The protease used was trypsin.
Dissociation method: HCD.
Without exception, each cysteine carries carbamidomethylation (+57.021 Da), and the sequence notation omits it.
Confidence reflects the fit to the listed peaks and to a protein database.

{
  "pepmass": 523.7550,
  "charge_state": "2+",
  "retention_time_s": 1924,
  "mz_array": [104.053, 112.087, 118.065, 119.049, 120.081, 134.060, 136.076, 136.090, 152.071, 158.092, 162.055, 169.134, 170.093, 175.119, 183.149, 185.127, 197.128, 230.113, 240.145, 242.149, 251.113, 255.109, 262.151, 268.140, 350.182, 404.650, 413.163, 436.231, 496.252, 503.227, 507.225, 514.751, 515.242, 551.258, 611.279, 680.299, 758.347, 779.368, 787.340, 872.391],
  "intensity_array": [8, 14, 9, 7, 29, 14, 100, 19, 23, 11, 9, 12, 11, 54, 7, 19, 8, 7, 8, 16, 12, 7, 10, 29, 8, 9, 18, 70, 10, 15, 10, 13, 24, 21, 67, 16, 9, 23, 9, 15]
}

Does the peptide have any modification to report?
Yes. To report: cyclisation to pyroglutamate on the N-terminus.

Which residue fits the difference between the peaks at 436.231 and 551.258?
The gap amounts to 115.027; the matching residue is aspartate (D) at residue mass 115.027.

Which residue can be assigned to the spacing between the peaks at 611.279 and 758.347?
The observed gap, 147.068, agrees with the residue mass of phenylalanine (F), 147.068.

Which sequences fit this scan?
(pyro)-QRVEDFNR 99%

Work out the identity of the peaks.
175.12 (y1) | 436.23 (y3) | 551.26 (y4) | 680.30 (y5) | 779.37 (y6) | 268.14 (b2) | 496.25 (b4) | 611.28 (b5) | 758.35 (b6) | 872.39 (b7) | 158.09 (y1-17) | 251.11 (b2-17) | 350.18 (b3-17) | 240.15 (a2) | 514.75 (parent-18^2+) | 515.24 (parent-17^2+) | 112.09 (R-17 immonium) | 120.08 (F immonium)